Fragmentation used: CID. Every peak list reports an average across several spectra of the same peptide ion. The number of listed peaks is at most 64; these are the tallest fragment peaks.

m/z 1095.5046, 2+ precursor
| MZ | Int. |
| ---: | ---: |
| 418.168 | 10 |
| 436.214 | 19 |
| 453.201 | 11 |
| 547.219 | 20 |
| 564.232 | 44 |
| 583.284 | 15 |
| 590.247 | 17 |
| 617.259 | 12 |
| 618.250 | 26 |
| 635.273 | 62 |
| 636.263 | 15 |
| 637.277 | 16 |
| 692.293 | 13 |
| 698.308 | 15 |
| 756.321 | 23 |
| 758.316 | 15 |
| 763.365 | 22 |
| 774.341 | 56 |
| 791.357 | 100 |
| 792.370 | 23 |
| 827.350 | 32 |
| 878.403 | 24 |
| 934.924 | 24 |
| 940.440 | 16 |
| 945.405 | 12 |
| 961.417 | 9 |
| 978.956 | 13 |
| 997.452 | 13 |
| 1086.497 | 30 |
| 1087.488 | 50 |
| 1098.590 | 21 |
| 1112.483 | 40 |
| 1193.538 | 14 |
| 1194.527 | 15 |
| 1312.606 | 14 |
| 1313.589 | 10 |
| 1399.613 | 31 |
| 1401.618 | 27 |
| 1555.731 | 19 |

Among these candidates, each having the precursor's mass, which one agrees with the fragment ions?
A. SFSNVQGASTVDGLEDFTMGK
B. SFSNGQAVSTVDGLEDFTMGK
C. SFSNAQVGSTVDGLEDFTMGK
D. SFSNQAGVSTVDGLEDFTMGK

D (SFSNQAGVSTVDGLEDFTMGK). Matched b and y ions: 13 for A, 14 for B, 15 for C and 17 for D.

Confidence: 0.99
Peak annotations: b4-H2O at 418.17, y4 at 436.21, b5-NH3 at 547.22, b5 at 564.23, y5 at 583.28, b6-H2O at 617.26, b6-NH3 at 618.25, b6 at 635.27, b7 at 692.29, y6 at 698.31, a8 at 763.37, b8-NH3 at 774.34, b8 at 791.36, b8 13C at 792.37, y7 at 827.35, b9 at 878.40, y18++ at 934.92, y8 at 940.44, b10-H2O at 961.42, y9 at 997.45, p-H2O++ at 1086.50, y10 at 1112.48, b12 at 1193.54, y11-NH3 at 1194.53, y12 at 1312.61, y12 13C at 1313.59, y13 at 1399.61, y15 at 1555.73